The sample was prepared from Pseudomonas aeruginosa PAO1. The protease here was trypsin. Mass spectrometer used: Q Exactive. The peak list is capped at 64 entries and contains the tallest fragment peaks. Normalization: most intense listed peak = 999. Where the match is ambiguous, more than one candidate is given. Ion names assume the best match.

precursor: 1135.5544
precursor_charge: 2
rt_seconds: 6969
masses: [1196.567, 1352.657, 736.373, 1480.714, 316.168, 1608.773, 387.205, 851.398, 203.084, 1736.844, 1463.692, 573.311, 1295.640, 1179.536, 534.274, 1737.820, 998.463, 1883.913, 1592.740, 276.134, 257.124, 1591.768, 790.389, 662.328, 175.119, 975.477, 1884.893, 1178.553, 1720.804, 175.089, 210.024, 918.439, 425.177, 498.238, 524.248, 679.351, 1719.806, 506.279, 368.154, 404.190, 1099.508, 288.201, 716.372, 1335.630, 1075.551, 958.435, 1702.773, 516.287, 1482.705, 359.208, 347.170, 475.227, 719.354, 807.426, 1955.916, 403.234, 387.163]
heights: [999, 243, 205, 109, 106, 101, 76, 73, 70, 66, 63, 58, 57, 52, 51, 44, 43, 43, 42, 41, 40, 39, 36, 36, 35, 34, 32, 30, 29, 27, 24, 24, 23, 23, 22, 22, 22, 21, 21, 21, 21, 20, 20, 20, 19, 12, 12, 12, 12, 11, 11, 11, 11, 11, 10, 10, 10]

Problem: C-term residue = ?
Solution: R, that is, arginine.

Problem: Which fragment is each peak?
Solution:
m/z 175.089: a2
m/z 175.119: y1
m/z 203.084: b2
m/z 257.124: int QQ
m/z 276.134: int FQ
m/z 288.201: y2
m/z 316.168: b3
m/z 347.170: int AFQ
m/z 359.208: a4
m/z 387.205: b4
m/z 404.190: int FQQ
m/z 475.227: int AFQQ
m/z 506.279: a5
m/z 516.287: y4
m/z 534.274: b5
m/z 573.311: y5
m/z 662.328: b6
m/z 719.354: y6-NH3
m/z 736.373: y6
m/z 790.389: b7
m/z 851.398: y7
m/z 918.439: b8
m/z 958.435: b9-NH3
m/z 975.477: b9
m/z 998.463: y8
m/z 1099.508: y9
m/z 1178.553: y10-H2O
m/z 1179.536: y10-NH3
m/z 1196.567: y10
m/z 1295.640: y11
m/z 1335.630: y12-NH3
m/z 1352.657: y12
m/z 1463.692: y13-NH3
m/z 1480.714: y13
m/z 1608.773: y14
m/z 1719.806: y15-NH3
m/z 1720.804: y15-NH3 M+1
m/z 1736.844: y15
m/z 1883.913: y16

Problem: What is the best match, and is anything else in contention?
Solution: AMLAFQQQGVPTFDYGNNIR [very high, 99%]